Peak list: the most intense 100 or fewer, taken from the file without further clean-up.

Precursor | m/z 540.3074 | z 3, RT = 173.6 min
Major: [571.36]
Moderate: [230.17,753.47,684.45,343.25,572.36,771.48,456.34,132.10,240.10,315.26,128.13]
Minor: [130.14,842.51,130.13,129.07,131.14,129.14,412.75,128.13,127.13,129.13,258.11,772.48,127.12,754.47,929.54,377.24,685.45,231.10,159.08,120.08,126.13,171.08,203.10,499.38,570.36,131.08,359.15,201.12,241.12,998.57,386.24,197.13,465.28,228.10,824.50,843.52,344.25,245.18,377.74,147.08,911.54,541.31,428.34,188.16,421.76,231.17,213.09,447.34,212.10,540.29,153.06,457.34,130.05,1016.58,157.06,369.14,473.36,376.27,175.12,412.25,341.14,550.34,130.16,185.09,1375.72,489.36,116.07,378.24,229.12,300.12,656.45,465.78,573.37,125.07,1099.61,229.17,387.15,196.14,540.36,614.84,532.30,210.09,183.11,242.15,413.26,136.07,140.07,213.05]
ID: [+229.1629]-LLDISASSTEQIL (prob. 99%)
Modifications: a TMT 6/10/11-plex tag on the N-terminus
Calculated monoisotopic mass: 1617.9028 Da
Error: -1.5 ppm
Share of listed intensity explained: 81%
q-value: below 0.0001
Order taken from the database: T9-Q11
Matched peaks: 132.10 y(1) | 245.18 y(2) | 343.25 b(1) | 456.34 b(2) | 571.36 b(3) | 684.45 b(4) | 771.48 b(5) | 842.51 b(6) | 929.54 b(7) | 1016.58 b(8) | 753.47 b(5)-H2O | 824.50 b(6)-H2O | 911.54 b(7)-H2O | 998.57 b(8)-H2O | 1099.61 b(9)-H2O | 315.26 a(1) | 428.34 a(2) | 656.45 a(4) | 131.08 int(SA-CO) | 159.08 int(SA) | 183.11 int(IS-H2O) | 201.12 int(IS) | 203.10 int(TE-CO) | 213.09 int(TE-H2O) | 229.12 int(LD) | 231.10 int(TE) | 240.10 int(EQ-H2O) | 242.15 int(QI) | 258.11 int(EQ) | 341.14 int(TEQ-H2O) | 359.15 int(TEQ) | 230.17 tag ion | 126.13 tag reporter | 127.12 tag reporter | 127.13 tag reporter | 128.13 tag reporter | 128.13 tag reporter | 129.13 tag reporter | 129.14 tag reporter | 130.13 tag reporter | 130.14 tag reporter | 131.14 tag reporter | 231.17 tag ion 13C | 344.25 b(1) 13C | 457.34 b(2) 13C | 572.36 b(3) 13C | 573.37 b(3) 13C2 | 685.45 b(4) 13C | 754.47 b(5)-H2O 13C | 772.48 b(5) 13C | 843.52 b(6) 13C

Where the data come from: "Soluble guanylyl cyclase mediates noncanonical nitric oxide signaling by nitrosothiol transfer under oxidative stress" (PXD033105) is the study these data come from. Species in the dataset: Mus musculus and Rattus norvegicus. The proteins underwent trypsin digestion. The spectra were recorded on Q Exactive HF.